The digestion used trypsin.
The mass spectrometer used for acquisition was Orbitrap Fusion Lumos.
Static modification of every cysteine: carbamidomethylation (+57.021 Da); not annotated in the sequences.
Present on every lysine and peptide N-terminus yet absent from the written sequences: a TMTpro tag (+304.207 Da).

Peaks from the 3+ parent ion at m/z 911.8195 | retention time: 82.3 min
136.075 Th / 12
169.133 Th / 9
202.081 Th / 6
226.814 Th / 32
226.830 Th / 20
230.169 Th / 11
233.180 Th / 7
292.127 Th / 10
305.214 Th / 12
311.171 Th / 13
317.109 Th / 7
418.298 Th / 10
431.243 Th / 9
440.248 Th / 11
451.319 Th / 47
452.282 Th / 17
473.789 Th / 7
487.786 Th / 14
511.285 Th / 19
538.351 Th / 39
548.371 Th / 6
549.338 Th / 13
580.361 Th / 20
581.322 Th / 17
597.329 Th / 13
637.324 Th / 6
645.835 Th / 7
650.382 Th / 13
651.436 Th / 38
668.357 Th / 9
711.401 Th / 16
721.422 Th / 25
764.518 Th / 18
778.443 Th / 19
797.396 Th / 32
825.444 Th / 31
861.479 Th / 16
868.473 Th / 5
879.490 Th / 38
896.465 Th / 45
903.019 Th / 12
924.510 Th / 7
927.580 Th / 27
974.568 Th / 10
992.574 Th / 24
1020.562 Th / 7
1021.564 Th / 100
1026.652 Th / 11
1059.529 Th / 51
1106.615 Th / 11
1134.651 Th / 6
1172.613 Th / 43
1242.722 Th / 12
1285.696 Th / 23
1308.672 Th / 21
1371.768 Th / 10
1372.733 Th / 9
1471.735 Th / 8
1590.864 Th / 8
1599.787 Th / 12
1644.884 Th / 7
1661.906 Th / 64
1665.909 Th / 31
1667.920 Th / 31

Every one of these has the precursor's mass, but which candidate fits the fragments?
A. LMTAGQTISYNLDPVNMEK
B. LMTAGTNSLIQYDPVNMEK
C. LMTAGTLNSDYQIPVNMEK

C: LMTAGTLNSDYQIPVNMEK.

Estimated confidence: firm, 99%
Peak annotations:
1021.564: y6
451.319: y1
879.490: b6
825.444: y4
721.422: b4
992.574: b7
1308.672: b10
580.361: y2
778.443: b5
511.285: y6²⁺
861.479: b6-H2O
711.401: y3
650.382: b3
311.171: int(PVN)
549.338: b2
136.075: Imm-Y
305.214: tag ion
1599.787: b12
1106.615: b8
974.568: b7-H2O
418.298: b1
1471.735: b11
924.510: y5
317.109: int(NSD)
1134.651: y7